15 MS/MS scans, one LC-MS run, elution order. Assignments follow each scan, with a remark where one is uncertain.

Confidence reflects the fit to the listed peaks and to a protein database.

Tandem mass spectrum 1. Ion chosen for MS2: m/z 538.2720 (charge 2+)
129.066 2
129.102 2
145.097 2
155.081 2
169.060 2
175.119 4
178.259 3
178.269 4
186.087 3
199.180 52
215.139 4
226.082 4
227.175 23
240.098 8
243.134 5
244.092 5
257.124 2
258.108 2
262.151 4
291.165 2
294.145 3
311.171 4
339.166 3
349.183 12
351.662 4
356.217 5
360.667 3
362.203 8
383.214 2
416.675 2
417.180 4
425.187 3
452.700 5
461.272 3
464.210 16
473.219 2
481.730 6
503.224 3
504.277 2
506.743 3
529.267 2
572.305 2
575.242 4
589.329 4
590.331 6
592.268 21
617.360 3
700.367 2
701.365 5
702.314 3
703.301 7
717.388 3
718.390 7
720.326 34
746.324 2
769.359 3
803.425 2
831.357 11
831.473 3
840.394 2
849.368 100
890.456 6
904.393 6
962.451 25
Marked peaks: 129.102 y1-H2O; 169.060 b2-NH3; 186.087 b2; 291.165 y3; 362.203 y4; 504.277 y6; 529.267 prec-H2O^2; 617.360 y7; 803.425 y9; 890.456 y10
Top candidate: GQSGELAAASGK (90%)
Modified residues: none
Formula: C43H74N14O18
Bonds covered: 6 of 11
Residues the ladder does not order: G1-Q2, G4-E5, S10-K12

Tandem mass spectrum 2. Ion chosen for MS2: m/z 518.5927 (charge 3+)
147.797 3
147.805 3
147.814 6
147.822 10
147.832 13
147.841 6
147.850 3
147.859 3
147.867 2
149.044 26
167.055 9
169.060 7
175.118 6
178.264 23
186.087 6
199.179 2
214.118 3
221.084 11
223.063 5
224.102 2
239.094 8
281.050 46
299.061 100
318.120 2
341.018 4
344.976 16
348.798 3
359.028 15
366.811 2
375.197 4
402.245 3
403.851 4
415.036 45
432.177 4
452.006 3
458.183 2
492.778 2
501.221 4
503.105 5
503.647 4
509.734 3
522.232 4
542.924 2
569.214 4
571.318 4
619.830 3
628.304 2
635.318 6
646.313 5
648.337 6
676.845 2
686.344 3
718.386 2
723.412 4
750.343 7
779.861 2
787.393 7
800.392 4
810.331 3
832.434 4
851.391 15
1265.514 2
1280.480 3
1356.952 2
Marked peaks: 175.118 y1; 619.830 y13^2; 648.337 y14^2; 676.845 y15^2; 723.412 y7
Top candidate: GGSGGGGSGEKPSGPIPR (90%)
Modified residues: none
Formula: C63H104N22O24
Bonds covered: 5 of 17
Residues the ladder does not order: G1-S3, G6-K11, P12-P17
Further peaks fit a co-eluting peptide: GQTDLM(ox)AER, charge 2, m/z 518.74; its peaks: 186.087 b2; 375.197 y3; 522.232 y4; 635.318 y5; 750.343 y6; 851.391 y7

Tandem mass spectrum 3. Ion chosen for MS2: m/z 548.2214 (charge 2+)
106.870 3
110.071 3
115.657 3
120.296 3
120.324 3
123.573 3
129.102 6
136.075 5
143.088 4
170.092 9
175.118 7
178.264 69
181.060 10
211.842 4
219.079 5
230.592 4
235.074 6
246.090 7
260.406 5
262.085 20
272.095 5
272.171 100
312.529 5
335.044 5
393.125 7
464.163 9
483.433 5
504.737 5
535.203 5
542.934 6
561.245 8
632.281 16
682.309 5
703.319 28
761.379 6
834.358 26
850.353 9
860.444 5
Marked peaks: 175.118 y1; 262.085 b2; 834.358 y6
Top candidate: M(ox)NEC(cam)PIC(cam)R (90%)
Modified residues: oxidation on M1, carbamidomethylation on C4 and carbamidomethylation on C7
Formula: C41H70N14O15S3
Bonds covered: 2 of 7
Residues the ladder does not order: M1-N2, E3-C7

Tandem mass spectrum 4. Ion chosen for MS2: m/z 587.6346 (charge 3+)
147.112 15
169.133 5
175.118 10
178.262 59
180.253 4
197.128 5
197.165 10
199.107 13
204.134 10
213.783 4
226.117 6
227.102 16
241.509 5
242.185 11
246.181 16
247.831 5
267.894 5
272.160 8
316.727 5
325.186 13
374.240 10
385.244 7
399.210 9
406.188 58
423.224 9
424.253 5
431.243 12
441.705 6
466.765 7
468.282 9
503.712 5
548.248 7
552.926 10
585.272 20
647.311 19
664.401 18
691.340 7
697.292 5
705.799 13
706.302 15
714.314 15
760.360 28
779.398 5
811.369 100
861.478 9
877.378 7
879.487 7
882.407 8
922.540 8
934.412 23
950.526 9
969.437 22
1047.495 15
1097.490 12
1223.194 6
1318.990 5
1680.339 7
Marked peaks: 169.133 PV-CO internal; 175.118 y1; 197.128 PV internal; 199.107 PE-CO internal; 227.102 PE internal; 242.185 b2; 325.186 PVQ internal; 399.210 y3; 406.188 y7^2; 423.224 PEPV internal; 431.243 b8-H2O^2; 441.705 y8^2; 466.765 b9-H2O^2; 468.282 b4; 585.272 y5; 647.311 y12^2; 664.401 b6; 697.292 y6-NH3; 714.314 y6; 760.360 y14^2; 811.369 y7; 861.478 b8-H2O; 879.487 b8; 882.407 y8; 922.540 a9; 950.526 b9; 969.437 y9; 1097.490 y10
Top candidate: KIPEPVQSAPEGESHR (99%)
Modified residues: none
Formula: C75H121N23O26
Bonds covered: 10 of 15
Residues the ladder does not order: K1-I2, P3-E4, P5-V6, G12-E13, S14-H15

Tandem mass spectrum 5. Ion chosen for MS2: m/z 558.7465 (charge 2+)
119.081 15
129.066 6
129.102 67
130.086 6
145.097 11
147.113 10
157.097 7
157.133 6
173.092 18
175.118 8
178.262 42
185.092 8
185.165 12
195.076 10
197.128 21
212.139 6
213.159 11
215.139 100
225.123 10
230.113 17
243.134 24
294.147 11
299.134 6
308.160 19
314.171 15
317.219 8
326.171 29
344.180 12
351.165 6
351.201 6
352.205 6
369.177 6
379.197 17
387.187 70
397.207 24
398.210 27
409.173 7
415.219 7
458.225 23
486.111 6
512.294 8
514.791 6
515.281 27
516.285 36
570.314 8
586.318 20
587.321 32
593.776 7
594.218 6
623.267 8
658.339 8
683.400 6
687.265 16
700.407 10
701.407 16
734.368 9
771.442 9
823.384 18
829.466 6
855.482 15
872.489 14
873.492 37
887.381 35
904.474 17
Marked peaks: 129.102 y1-H2O; 130.086 y1-NH3; 147.113 y1; 230.113 b2; 294.147 y2; 299.134 b3-H2O; 409.173 y3; 623.267 y5-CH4SO; 687.265 y5; 823.384 y7-CH4SO; 887.381 y7
Top candidate: TQSIYDDM(ox)K (90%)
Modified residues: oxidation on M8
Formula: C46H73N11O19S
Bonds covered: 5 of 8
Residues the ladder does not order: T1-Q2, S3-I4, Y5-D6

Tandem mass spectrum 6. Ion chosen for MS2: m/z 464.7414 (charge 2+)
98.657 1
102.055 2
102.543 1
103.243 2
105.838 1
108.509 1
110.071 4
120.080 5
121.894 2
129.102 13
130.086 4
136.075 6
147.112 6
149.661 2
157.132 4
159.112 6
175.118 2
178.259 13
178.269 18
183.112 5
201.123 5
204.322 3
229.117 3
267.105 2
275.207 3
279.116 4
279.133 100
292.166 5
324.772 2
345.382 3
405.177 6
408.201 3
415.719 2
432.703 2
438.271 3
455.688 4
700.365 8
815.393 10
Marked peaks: 120.080 immonium F; 129.102 y1-H2O; 130.086 y1-NH3; 136.075 immonium Y; 147.112 y1; 201.123 a2; 229.117 b2; 275.207 y2; 408.201 y6^2; 438.271 y3; 700.365 y5; 815.393 y6
Top candidate: LDFDYKK (99%)
Modified residues: none
Formula: C44H65N9O13
Bonds covered: 5 of 6
Residues the ladder does not order: F3-D4

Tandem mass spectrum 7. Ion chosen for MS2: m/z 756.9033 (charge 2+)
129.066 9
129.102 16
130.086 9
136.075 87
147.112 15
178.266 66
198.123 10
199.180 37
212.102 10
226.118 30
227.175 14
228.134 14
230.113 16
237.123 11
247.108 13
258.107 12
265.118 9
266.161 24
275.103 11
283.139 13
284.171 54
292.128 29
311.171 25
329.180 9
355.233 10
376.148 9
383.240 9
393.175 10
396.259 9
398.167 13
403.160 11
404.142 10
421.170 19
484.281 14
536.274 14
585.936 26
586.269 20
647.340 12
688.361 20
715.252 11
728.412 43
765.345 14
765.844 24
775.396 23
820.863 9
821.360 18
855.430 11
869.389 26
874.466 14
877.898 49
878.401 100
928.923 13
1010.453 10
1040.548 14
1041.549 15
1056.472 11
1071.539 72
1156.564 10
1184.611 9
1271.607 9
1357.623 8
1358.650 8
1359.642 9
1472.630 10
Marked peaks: 129.066 b2; 129.102 y1-H2O; 130.086 y1-NH3; 147.112 y1; 212.102 b3-H2O; 230.113 b3; 311.171 b4-H2O; 329.180 b4; 536.274 y12^2; 688.361 y8; 1071.539 y12
Top candidate: GATVLPANTPGSVGSGK (90%)
Modified residues: none
Formula: C64H109N19O23
Bonds covered: 6 of 16
Residues the ladder does not order: G1-A2, P6-T9, P10-G16

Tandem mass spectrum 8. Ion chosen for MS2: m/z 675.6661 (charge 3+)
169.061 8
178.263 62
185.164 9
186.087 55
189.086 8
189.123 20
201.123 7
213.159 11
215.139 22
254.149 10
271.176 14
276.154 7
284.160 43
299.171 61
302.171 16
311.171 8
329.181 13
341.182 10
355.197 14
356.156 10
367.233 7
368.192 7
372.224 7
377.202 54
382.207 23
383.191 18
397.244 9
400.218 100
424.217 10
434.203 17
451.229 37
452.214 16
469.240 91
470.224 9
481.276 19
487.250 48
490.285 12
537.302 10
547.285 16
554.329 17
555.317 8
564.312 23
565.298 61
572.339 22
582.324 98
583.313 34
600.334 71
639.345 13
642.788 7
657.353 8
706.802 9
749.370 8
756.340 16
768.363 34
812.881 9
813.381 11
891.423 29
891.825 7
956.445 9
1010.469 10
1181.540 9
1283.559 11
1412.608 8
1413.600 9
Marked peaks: 189.086 b2; 284.160 b3-H2O; 302.171 b3; 706.802 y12^2; 756.340 y13^2; 768.363 y6; 812.881 y14^2; 813.381 y14^2+i; 1010.469 y8; 1283.559 y11; 1412.608 y12; 1413.600 y12+i
Top candidate: TSLVIVESADNQPETHER (90%)
Modified residues: none
Formula: C84H137N25O33
Bonds covered: 8 of 17
Residues the ladder does not order: T1-S2, S8-D10, N11-Q12, P13-R18

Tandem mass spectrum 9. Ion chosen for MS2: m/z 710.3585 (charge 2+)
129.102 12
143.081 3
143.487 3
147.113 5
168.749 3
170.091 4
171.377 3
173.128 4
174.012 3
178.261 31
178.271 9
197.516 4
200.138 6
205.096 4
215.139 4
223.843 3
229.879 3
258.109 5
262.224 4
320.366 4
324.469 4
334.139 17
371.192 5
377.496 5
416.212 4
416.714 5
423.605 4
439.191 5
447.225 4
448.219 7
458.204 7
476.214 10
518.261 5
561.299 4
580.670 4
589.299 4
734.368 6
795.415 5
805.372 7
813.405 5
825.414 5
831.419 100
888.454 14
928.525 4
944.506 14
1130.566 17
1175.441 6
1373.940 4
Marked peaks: 129.102 y1-H2O; 143.081 b2; 147.113 y1; 205.096 FG internal; 334.139 FGE internal; 416.212 y9^2; 447.225 FGEL internal; 448.219 a5; 458.204 b5-H2O; 476.214 b5; 561.299 a6; 589.299 b6; 734.368 y8; 813.405 y9-H2O; 831.419 y9; 944.506 y10; 1130.566 y12
Top candidate: AAFGELPSGGGTVEK (90%)
Modified residues: none
Formula: C62H98N16O22
Bonds covered: 6 of 14
Residues the ladder does not order: G4-E5, S8-E14

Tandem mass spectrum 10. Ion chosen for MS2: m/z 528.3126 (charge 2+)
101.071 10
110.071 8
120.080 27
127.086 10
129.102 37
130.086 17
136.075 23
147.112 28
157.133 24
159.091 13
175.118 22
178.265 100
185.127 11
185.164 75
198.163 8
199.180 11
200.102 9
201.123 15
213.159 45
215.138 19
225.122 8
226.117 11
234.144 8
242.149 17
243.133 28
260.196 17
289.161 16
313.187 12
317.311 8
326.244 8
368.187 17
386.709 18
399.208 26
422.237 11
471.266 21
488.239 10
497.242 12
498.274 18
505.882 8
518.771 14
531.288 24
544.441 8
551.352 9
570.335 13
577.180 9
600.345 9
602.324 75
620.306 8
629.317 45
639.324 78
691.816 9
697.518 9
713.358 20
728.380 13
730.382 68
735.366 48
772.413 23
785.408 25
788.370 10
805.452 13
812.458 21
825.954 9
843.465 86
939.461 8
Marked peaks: 101.071 immonium Q; 175.118 y1; 185.164 a2; 213.159 b2; 289.161 y2; 313.187 IQA internal; 326.244 b3; 422.237 y7^2; 531.288 y4; 602.324 y5; 713.358 y6-NH3; 730.382 y6; 843.465 y7
Top candidate: LVIQALENR (99%)
Modified residues: none
Formula: C46H82N14O14
Bonds covered: 6 of 8
Residues the ladder does not order: L1-V2, L6-E7

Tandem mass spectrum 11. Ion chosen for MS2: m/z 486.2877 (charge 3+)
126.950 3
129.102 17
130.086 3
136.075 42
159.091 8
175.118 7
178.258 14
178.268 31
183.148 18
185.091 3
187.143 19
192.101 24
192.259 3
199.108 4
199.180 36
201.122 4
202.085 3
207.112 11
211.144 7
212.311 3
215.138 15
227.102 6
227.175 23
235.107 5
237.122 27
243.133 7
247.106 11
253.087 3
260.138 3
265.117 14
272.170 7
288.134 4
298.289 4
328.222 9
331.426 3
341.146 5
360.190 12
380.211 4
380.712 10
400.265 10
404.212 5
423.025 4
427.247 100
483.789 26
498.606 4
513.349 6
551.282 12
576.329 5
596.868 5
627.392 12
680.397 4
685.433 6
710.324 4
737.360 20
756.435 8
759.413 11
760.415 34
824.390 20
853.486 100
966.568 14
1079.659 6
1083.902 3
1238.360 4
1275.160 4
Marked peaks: 136.075 immonium Y; 175.118 y1; 183.148 IP-CO internal; 187.143 TI-CO internal; 199.108 PE-CO internal; 199.180 II-CO internal; 211.144 IP internal; 215.138 TI internal; 227.102 PE internal; 227.175 II internal; 237.122 a2; 247.106 b2-H2O; 265.117 b2; 272.170 y2; 328.222 TII internal; 341.146 PEN internal; 360.190 b3-H2O; 400.265 y3; 427.247 y7^2; 483.789 y8^2; 513.349 y4; 596.868 y10^2; 627.392 y5; 756.435 y6; 853.486 y7; 966.568 y8; 1079.659 y9
Top candidate: YTIIIPENLKPR (99%)
Modified residues: none
Formula: C68H113N17O18
Bonds covered: 10 of 11
Residues the ladder does not order: Y1-T2
Further peaks fit a co-eluting peptide: FSWFAGEK, charge 2, m/z 486.23; its peaks: 235.107 b2; 404.212 y4; 551.282 y5; 737.360 y6; 824.390 y7

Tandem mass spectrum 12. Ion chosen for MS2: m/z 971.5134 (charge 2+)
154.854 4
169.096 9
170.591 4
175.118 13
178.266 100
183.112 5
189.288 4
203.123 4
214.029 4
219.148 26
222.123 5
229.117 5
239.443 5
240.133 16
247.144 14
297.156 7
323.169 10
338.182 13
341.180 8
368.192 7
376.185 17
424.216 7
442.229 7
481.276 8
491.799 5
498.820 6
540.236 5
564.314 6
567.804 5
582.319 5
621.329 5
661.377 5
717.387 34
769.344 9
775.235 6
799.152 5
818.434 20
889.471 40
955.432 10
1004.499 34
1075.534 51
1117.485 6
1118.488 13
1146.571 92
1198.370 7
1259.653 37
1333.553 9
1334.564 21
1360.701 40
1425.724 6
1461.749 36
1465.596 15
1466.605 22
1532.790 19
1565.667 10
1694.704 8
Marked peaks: 169.096 AP internal; 175.118 y1; 240.133 APA internal; 297.156 GAPA internal; 341.180 PAAT internal; 442.229 PAATT internal; 481.276 b6; 564.314 b7-H2O; 582.319 b7; 621.329 y13-H2O^2; 717.387 y7; 818.434 y8; 889.471 y9; 1004.499 y10; 1075.534 y11; 1146.571 y12; 1259.653 y13; 1360.701 y14; 1461.749 y15; 1532.790 y16
Top candidate: LGAPAATTIAADATPSGSLTR (99%)
Modified residues: none
Formula: C82H140N24O30
Bonds covered: 11 of 20
Residues the ladder does not order: L1-A5, P15-T20
Further peaks fit a co-eluting peptide: FVEVMSEYNATQSDYR, charge 2, m/z 969.93; its peaks: 247.144 b2; 338.182 y2; 376.185 b3; 540.236 y4; 769.344 y6; 1117.485 y9; 1333.553 y11

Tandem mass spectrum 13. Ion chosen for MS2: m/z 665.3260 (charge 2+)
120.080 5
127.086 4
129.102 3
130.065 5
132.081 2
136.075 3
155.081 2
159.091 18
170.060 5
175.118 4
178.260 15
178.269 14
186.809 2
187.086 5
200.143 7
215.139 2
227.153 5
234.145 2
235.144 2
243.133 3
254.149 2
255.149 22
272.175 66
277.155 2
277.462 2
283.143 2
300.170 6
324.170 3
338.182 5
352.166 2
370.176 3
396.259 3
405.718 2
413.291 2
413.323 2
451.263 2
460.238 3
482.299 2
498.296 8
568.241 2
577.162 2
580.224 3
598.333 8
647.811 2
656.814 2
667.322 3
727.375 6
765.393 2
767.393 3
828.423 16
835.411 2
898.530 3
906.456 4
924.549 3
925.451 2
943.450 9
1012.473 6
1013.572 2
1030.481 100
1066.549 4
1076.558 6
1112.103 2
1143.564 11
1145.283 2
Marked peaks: 120.080 immonium F; 136.075 immonium Y; 159.091 immonium W; 175.118 y1; 272.175 a2; 277.155 IY internal; 300.170 b2; 338.182 y2; 451.263 y3; 598.333 y4; 656.814 prec-NH3^2; 727.375 y5; 828.423 y6; 943.450 y7; 1012.473 y8-H2O; 1030.481 y8; 1143.564 y9
Top candidate: WISDTEFIYR (99%)
Modified residues: none
Formula: C63H88N14O18
Bonds covered: 9 of 9
Residues the ladder does not order: none

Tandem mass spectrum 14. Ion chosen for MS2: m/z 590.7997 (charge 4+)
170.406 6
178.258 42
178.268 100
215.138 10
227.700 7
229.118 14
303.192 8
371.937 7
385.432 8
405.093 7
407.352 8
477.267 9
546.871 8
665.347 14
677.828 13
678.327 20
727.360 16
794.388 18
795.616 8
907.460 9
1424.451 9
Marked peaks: 477.267 y4; 665.347 y6; 677.828 b11^2; 678.327 b11^2+i; 727.360 b12^2; 794.388 y7
Top candidate: EKLTGLHEMWEVLESTTQTK (90%)
Modified residues: none
Formula: C103H166N26O35S
Bonds covered: 5 of 19
Residues the ladder does not order: E1-E11, S15-T16, T17-K20

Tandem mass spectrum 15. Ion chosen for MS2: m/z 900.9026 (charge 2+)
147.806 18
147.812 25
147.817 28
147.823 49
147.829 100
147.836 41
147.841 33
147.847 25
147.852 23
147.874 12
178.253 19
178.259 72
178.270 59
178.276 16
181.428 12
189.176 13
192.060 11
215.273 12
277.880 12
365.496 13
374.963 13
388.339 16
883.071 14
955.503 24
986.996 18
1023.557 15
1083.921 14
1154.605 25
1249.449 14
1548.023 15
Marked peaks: 955.503 y7; 1154.605 y9
Top candidate: DC(cam)GNEAAQWFTNFLK (60%); or something else (40%)

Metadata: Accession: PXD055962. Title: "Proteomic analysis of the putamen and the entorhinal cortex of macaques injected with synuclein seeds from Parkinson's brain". Baboons were injected in the striatum with small or large alpha-synuclein proteopathic seeds purified from Parkinson's disease brains to study prion-like spreading in primates. Proteomics of the putamen (local) and entorhinal cortex (distant) was performed to assess temporal and spatial responses to seed injection. Sample details: organism: Papio (baboon). Digestion of the proteins employed trypsin. Spectra were recorded on Orbitrap Fusion Lumos using HCD fragmentation.